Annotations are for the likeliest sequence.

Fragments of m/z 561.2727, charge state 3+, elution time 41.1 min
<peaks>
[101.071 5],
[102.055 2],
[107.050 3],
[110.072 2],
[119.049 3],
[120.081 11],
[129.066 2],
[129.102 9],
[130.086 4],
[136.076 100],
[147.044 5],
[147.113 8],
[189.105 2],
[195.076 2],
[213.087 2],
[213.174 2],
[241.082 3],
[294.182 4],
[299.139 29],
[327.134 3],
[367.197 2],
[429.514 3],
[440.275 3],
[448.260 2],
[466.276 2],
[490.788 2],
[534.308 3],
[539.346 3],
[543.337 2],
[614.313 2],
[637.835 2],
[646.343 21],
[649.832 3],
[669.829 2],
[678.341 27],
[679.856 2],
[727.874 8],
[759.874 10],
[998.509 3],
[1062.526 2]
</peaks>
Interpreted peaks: imm(Y) (136.076) | a2 (299.139) | y12^2 (678.341) | y12-CH4SO^2 (646.343) | imm(F) (120.081) | y13^2 (759.874) | y1-H2O (129.102) | y1 (147.113) | y13-CH4SO^2 (727.874) | imm(Q) (101.071) | y1-NH3 (130.086) | y2 (294.182) | y11^2 (649.832) | b2 (327.134) | y8 (998.509) | int GA (129.066) | y12-NH3^2 (669.829) | y10^2 (614.313)
Best match: YYGAQTVRSTM(+15.99)NFK
ID confidence: 99%
Mods: oxidation on M11 | Mass error: +1.9 ppm | Matched intensity: 83% | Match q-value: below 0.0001 | From protein: Fumarate hydratase, mitochondrial (Fh, P97807) | Protein's organism: Mus musculus | Precursor neutral mass: 1680.796 Da

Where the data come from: The material is from Mus musculus. Sample conditions: strain: C57BL/10J; extract: SDS lysate, MED FASP LysC and trypsin digest. enzyme=trypsin. The instrument in this experiment was Q Exactive HF; ions were fragmented by HCD.